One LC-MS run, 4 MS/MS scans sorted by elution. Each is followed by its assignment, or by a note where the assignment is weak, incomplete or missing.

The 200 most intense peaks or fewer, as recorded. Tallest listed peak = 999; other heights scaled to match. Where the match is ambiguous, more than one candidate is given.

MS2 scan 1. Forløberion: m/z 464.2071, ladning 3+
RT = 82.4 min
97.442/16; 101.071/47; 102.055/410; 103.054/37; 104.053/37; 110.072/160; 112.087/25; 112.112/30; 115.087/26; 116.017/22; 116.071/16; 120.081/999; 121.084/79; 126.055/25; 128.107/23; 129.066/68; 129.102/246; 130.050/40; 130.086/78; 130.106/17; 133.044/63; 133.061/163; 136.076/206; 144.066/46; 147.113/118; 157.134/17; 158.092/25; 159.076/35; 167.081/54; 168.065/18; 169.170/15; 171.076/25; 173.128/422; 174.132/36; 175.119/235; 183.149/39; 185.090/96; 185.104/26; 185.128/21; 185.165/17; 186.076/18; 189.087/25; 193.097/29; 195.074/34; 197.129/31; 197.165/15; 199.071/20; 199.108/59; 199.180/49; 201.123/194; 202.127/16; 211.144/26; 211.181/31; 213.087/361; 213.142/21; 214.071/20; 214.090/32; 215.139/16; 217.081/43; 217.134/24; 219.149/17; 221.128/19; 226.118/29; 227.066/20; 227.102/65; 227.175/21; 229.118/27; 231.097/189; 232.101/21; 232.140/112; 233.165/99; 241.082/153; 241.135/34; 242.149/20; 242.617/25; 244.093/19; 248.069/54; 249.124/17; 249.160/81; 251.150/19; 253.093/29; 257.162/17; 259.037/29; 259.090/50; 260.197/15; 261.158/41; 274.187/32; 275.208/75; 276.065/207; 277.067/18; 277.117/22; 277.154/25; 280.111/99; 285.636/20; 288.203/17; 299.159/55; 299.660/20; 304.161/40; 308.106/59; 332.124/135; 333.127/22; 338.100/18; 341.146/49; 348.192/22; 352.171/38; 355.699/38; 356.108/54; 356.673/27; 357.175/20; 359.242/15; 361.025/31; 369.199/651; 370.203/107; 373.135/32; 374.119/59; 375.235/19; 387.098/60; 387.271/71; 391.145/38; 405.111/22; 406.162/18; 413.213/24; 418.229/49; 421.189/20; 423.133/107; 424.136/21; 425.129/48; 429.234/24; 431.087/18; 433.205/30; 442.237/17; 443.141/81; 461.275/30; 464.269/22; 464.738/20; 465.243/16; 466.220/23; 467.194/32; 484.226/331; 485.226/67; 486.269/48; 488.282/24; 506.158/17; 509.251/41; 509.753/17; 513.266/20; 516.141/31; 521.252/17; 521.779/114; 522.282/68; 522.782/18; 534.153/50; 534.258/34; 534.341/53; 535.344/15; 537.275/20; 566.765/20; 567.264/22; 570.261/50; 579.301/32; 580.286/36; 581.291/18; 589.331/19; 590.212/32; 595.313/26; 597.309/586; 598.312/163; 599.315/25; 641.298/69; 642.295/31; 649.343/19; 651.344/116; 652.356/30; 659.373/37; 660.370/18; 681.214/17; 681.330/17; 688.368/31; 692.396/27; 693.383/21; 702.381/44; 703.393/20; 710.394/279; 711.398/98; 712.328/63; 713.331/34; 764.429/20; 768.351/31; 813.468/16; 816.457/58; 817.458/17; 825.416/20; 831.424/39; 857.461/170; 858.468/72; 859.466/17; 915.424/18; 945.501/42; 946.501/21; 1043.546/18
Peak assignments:
  175.119 y1 +R
  232.140 y2 +G
  369.199 y3 +H
  185.104 y3++
  484.226 y4 +D
  242.617 y4++
  597.309 y5 +L
  299.159 y5++
  710.394 y6 +I
  355.699 y6++
  857.461 y7 +F
  429.234 y7++
  509.251 y8++ +C[Carbamidomethyl]
  566.765 y9++ +D
  421.189 y10+++ +E
  130.050 b1 +[Acetyl]-S
  259.090 b2 +E
  374.119 b3 +D
  534.153 b4 +C[Carbamidomethyl]
  681.214 b5 +F
  158.092 y1-NH3
  352.171 y3-NH3
  466.220 y4-H2O
  579.301 y5-H2O
  580.286 y5-NH3
  241.082 b2-H2O
  356.108 b3-H2O
  516.141 b4-H2O
  102.055 a1
  231.097 a2
  506.158 a4
  199.180 int IL-CO
  201.123 int LD-CO
  227.175 int IL
  229.118 int LD
  233.165 int FI-CO
  248.069 int DC[Carbamidomethyl]-CO
  253.093 int DH
  261.158 int FI
  276.065 int DC[Carbamidomethyl]
  280.111 int C[Carbamidomethyl]F-CO
  308.106 int C[Carbamidomethyl]F
  423.133 int DC[Carbamidomethyl]F
  110.072 H immonium
  112.087 R-NH3 immonium
  120.081 F immonium
  133.044 C(cam) immonium
  121.084 F immonium M+1
  202.127 int LD-CO M+1
  232.101 a2 M+1
  277.067 int DC[Carbamidomethyl] M+1
  299.660 y5++ M+1
  370.203 y3 M+1
  424.136 int DC[Carbamidomethyl]F M+1
  485.226 y4 M+1
  509.753 y8++ M+1
  567.264 y9++ M+1
  581.291 y5-NH3 M+1
  598.312 y5 M+1
  599.315 y5 M+2
  711.398 y6 M+1
  858.468 y7 M+1
  859.466 y7 M+2
Putative peptide: [Acetyl]-SEDC[Carbamidomethyl]FILDHGR (prob. 90%)
Species: Mus musculus; Residues the ladder does not order: none

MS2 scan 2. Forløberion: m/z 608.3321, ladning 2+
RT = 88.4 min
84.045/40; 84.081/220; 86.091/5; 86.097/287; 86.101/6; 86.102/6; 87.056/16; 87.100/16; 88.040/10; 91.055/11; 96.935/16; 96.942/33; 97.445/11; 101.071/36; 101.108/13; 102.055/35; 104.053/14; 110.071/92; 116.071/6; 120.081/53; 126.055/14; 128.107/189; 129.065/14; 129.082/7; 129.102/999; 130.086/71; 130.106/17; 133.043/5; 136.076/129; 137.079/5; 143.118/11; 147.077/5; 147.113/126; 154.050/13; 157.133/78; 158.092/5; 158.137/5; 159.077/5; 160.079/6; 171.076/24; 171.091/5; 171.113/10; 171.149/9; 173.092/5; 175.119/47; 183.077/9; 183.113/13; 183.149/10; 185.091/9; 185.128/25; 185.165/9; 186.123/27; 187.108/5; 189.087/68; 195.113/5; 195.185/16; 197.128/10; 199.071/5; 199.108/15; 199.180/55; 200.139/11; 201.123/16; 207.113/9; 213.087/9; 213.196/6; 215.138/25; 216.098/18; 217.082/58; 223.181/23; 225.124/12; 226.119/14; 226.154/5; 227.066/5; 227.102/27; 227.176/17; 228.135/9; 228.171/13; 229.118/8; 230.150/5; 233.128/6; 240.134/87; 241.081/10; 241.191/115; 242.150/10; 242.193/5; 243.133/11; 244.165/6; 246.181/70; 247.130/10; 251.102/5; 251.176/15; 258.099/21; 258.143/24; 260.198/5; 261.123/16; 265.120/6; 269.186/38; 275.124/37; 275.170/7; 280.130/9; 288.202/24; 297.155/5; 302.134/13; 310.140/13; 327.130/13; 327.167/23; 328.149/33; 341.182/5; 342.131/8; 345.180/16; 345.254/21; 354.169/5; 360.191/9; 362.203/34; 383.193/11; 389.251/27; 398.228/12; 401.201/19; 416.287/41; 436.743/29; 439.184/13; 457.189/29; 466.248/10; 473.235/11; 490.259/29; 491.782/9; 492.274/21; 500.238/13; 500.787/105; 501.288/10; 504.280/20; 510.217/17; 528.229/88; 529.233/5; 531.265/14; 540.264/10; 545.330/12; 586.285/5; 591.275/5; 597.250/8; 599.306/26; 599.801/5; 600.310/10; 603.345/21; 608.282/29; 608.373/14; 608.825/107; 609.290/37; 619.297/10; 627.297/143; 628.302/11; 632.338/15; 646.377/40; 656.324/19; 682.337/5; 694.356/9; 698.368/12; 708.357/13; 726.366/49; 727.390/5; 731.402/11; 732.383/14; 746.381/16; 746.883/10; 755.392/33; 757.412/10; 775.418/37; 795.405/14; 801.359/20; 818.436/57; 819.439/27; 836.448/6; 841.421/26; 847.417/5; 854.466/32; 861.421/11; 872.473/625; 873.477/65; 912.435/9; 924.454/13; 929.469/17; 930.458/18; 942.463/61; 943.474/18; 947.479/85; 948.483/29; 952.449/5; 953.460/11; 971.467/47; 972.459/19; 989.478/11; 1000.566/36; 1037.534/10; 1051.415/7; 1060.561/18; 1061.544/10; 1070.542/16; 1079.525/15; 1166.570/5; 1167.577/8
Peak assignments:
  147.113 y1 +K
  275.170 y2 +Q
  362.203 y3 +S
  490.259 y4 +Q
  603.345 y5 +L
  731.402 y6 +Q
  818.436 y7 +S
  947.479 y8 +E
  1060.561 y9 +L
  269.186 b2 +[Acetyl]-LL
  398.228 b3 +E
  854.466 b7
  129.102 y1-H2O
  130.086 y1-NH3
  258.143 y2-NH3
  345.180 y3-NH3
  473.235 y4-NH3
  929.469 y8-H2O
  930.458 y8-NH3
  251.176 b2-H2O
  836.448 b7-H2O
  128.107 a1
  241.191 a2
  84.045 E-H2O immonium
  84.081 K-NH3 immonium
  86.097 L/I immonium
  101.071 Q immonium
  101.108 K immonium
  102.055 E immonium
  130.106 y1-H2O M+1
  242.193 a2 M+1
  819.439 y7 M+1
  948.483 y8 M+1
Putative peptide: [Acetyl]-LLESQLQSQK (prob. 75%)

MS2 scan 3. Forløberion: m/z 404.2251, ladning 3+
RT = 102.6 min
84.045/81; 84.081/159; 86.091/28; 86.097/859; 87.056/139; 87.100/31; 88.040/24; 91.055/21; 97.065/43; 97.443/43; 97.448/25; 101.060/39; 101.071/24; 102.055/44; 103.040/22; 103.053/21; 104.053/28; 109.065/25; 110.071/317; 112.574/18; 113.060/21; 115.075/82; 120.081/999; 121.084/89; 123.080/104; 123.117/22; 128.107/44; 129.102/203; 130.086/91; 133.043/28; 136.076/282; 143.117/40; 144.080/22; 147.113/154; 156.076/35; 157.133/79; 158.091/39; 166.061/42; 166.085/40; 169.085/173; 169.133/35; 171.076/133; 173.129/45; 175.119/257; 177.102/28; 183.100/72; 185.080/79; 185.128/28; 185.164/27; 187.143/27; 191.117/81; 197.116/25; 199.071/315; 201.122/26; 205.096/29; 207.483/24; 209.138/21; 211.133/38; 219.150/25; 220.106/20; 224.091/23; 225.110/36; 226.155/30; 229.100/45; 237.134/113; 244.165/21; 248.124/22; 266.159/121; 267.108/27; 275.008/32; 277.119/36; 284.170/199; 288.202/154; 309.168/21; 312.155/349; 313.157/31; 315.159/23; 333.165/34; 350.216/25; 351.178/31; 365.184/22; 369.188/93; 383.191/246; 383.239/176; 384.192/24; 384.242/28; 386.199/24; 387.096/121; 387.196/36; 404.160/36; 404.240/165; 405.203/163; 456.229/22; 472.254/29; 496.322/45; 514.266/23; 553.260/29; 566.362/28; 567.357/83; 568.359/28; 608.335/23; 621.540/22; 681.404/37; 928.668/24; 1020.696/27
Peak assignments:
  147.113 y1 +K
  284.170 y2 +H
  383.239 y3 +V
  496.322 y4 +I
  567.357 y5 +A
  681.404 y6 +N
  199.071 b2 +[Delta:H(2)C(2)]-DG
  312.155 b3 +L
  383.191 b4 +A
  129.102 y1-H2O
  130.086 y1-NH3
  266.159 y2-H2O
  365.184 b4-H2O
  171.076 a2
  157.133 int LA-CO
  185.128 int LA
  209.138 int VH-CO
  237.134 int VH
  350.216 int IVH
  84.081 K-NH3 immonium
  86.097 L/I immonium
  87.056 N immonium
  88.040 D immonium
  110.071 H immonium
  120.081 F immonium
  87.100 L/I immonium M+1
  121.084 F immonium M+1
  313.157 b3 M+1
  384.192 b4 M+1
  384.242 y3 M+1
  568.359 y5 M+1
Putative peptide: [Delta:H(2)C(2)]-DGLAFNAIVHK (prob. 85%)
Species: Mus musculus; Residues the ladder does not order: D1-G2

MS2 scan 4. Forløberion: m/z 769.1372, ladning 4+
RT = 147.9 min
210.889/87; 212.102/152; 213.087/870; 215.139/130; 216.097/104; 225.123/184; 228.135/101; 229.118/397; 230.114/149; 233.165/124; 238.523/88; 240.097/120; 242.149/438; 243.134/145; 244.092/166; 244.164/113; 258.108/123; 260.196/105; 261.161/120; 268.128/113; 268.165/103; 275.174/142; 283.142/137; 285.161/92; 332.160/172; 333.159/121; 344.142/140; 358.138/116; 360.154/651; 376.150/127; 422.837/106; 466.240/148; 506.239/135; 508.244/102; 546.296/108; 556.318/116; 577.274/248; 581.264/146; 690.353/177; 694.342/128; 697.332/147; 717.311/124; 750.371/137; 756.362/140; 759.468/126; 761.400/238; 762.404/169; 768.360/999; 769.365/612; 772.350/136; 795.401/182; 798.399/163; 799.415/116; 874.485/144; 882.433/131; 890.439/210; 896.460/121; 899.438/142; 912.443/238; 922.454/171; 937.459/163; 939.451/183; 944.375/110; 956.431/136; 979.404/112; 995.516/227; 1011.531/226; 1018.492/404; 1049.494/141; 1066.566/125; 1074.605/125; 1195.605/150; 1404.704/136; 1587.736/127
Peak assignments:
  506.239 y4
  577.274 y5 +A
  690.353 y6 +L
  761.400 y7 +A
  890.439 y8 +E
  1018.492 y9 +Q
  229.118 b2 +EV
  697.332 b12-H2O++
  762.404 y7 M+1
Putative peptide: EVEQNLERDQVASLSSGVIQEALANNMK via the M+1 peak (prob. 85%)
Species: Mus musculus; Residues the ladder does not order: E1-V2, E3-I19, N25-K28

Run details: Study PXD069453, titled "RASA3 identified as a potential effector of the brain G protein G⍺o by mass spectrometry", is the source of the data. Organism(s): Mus musculus. The sample: material: whole brain lysate immunoprecipitate; treatment: anti-Gαo IP, GTPγS; dose: 100 µM nucleotide; extract: gel plug in-gel tryptic digest. Proteolysis: trypsin. Fragmentation: HCD; instrument: Q Exactive Plus.